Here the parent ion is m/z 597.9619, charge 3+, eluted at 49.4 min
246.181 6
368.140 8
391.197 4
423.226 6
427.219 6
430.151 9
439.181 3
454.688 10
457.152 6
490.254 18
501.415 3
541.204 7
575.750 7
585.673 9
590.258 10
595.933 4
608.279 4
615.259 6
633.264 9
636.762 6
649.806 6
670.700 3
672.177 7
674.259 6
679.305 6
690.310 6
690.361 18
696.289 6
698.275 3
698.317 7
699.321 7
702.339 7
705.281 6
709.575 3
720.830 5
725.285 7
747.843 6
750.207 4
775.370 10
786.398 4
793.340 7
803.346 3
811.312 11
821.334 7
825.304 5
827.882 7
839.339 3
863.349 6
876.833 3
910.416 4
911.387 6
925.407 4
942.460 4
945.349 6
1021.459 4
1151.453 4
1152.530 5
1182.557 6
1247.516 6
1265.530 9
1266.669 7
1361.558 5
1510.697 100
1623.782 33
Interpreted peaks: y13 1510.697, y14 1623.782, y4 490.254, y6 690.361, y12-H2O++ 698.317, y2 246.181, int. PLPD 423.226, y11++ 649.806, y7-H2O 786.398
Best hit: APLPDEIDHNSIEDVK
Estimated confidence: fairly high, 90%
Theoretical neutral mass: 1790.8687 Da | Error: -2.7 ppm | Matched intensity: 38% | Bond coverage: 6 of 15 | Neutral mass: 1790.864 Da

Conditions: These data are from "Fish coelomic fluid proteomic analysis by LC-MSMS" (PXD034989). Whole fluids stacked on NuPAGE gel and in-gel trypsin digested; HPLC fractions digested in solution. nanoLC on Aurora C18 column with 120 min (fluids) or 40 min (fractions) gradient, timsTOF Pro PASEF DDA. Cleaved with trypsin. Tandem mass spectra were obtained on timsTOF Pro.